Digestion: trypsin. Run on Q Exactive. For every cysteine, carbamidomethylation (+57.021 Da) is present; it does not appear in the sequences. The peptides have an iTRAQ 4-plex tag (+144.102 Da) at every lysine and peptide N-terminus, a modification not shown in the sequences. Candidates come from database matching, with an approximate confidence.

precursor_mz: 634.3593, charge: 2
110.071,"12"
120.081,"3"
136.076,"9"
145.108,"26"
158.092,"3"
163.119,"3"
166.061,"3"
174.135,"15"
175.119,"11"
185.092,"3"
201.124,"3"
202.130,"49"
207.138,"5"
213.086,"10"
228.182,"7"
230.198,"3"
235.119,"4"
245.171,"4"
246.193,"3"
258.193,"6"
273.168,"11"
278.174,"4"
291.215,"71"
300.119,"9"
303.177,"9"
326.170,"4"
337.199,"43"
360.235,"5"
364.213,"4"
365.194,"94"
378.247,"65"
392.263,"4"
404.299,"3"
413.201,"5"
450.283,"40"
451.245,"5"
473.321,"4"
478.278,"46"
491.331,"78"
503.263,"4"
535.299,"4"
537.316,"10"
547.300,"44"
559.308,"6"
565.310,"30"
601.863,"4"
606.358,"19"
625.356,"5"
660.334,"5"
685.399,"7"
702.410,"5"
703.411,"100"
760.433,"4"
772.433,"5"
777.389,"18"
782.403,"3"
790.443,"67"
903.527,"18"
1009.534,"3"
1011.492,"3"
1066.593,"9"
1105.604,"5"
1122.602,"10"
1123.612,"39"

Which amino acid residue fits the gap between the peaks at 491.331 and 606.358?
The gap comes to 115.027. The residue that fits is aspartate (D), residue mass 115.027.

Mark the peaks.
{"291.22": "y1 +K", "378.25": "y2 +S", "491.33": "y3 +L", "606.36": "y4 +D", "703.41": "y5 +P", "790.44": "y6 +S", "903.53": "y7 +L", "1066.59": "y8 +Y", "202.13": "b1 +G", "365.19": "b2 +Y", "478.28": "b3 +L", "565.31": "b4 +S", "777.39": "b6 +PD", "360.24": "y2-H2O", "473.32": "y3-H2O", "685.40": "y5-H2O", "772.43": "y6-H2O", "547.30": "b4-H2O", "174.14": "a1", "337.20": "a2", "450.28": "a3", "537.32": "a4", "625.36": "precursor-H2O²⁺", "185.09": "internal-SP", "201.12": "internal-LS", "213.09": "internal-PD", "300.12": "internal-SPD", "326.17": "internal-PDL", "413.20": "internal-LSPD", "136.08": "imm. Y", "145.11": "whole tag"}

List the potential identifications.
GYLSPDLSK
Est. probability: 99%

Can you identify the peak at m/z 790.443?
m/z 790.443: y6, the last 6 residues (SPDLSK), charge 1+.